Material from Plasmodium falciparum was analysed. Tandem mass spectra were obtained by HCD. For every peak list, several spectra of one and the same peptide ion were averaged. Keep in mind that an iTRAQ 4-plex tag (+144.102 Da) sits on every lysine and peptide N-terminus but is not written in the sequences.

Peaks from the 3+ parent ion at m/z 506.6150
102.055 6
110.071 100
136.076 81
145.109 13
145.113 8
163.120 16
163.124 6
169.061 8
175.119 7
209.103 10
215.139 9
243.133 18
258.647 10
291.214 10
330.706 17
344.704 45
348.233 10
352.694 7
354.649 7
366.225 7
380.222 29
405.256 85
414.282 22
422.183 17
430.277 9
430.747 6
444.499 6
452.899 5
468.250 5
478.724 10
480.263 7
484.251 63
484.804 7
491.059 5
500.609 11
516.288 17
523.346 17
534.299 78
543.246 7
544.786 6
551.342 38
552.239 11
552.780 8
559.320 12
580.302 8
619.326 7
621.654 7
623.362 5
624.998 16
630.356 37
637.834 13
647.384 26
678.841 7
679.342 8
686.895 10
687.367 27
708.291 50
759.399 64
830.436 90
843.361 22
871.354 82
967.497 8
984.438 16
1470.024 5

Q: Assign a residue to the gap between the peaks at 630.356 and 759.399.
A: Spacing 129.043 -> glutamate (E), residue mass 129.043.

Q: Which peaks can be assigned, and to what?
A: y1+ +R at 175.119, y4+ +ALA at 430.277, y5+ +E at 559.320, y6+ +A at 630.356, y7+ +E at 759.399, y8+ +A at 830.436, y9+ +H at 967.497, y9++ at 484.251, y10++ +H at 552.780, y12++ +AV at 637.834, b3+ +VAV at 414.282, b4+ +H at 551.342, b5++ +H at 344.704, b6++ +A at 380.222, b8++ +EA at 480.263, b9++ +E at 544.786, b10++ +A at 580.302, a4+ at 523.346, precursor-H2O+++ at 500.609, internal HA at 209.103, imm(E) at 102.055, imm(H) at 110.071, whole tag at 145.109

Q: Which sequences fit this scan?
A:
  VAVHHAEAEALAR: 0.99

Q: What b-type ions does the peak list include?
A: b3, b4, b5, b6, b8, b9 and b10.

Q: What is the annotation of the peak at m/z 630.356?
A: The m/z 630.356 peak is y6+, meaning the last 6 residues (AEALAR), charge 1+.

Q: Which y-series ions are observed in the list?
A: y1, y4, y5, y6, y7, y8, y9, y10 and y12.